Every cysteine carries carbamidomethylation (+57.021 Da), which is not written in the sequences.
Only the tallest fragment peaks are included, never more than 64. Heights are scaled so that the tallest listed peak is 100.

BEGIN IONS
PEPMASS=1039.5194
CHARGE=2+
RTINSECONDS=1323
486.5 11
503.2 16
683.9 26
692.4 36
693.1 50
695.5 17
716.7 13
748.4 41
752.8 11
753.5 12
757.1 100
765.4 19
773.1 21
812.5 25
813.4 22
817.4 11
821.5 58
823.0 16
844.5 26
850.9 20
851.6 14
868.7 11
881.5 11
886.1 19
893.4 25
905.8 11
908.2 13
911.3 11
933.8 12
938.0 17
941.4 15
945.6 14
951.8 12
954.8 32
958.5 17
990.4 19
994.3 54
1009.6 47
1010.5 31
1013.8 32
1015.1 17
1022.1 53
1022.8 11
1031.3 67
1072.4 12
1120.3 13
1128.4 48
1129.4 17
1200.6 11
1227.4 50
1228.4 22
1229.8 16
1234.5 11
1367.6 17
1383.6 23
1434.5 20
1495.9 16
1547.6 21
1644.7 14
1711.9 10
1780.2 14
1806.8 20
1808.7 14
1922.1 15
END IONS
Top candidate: VAHEEERVGLNAQAACAPR 99%
Modified residues: only the fixed ones
Formula: C85H140N30O29S
Precursor mass error: +5.7 ppm
Intensity explained: 43%
Bonds covered: 13 of 18
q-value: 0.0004
Source protein: Nestin (NES, P48681)
Taxon: Homo sapiens
Measured neutral mass: 2077.024 Da
Order not fixed by the main ion series: V1-A2, G9-L10, Q13-A14, C16-A17, P18-R19
Assigned peaks: 503.2 -> y4; 692.4 -> y13^2; 752.8 -> b14^2; 757.1 -> y14^2; 773.1 -> y7; 821.5 -> y15^2; 844.5 -> y8; 886.1 -> y16^2; 954.8 -> y17^2; 958.5 -> y9; 990.4 -> b9-NH3 or y18^2; 1031.3 -> precursor-NH3^2; 1120.3 -> b10; 1128.4 -> y11; 1129.4 -> y11 isotope; 1227.4 -> y12; 1228.4 -> y12 isotope; 1234.5 -> b11; 1383.6 -> y13; 1547.6 -> a15; 1806.8 -> b17

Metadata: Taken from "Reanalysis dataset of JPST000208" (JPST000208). The sample comes from Homo sapiens. Conditions of this sample: material: cultured cells; health: colorectal cancer; mixed cell lines: SW480 (non-metastatic) and SW620 (metastatic). Digestion: trypsin. The instrument was LTQ Orbitrap Velos. The fragment scans are low resolution (about ±0.5 m/z).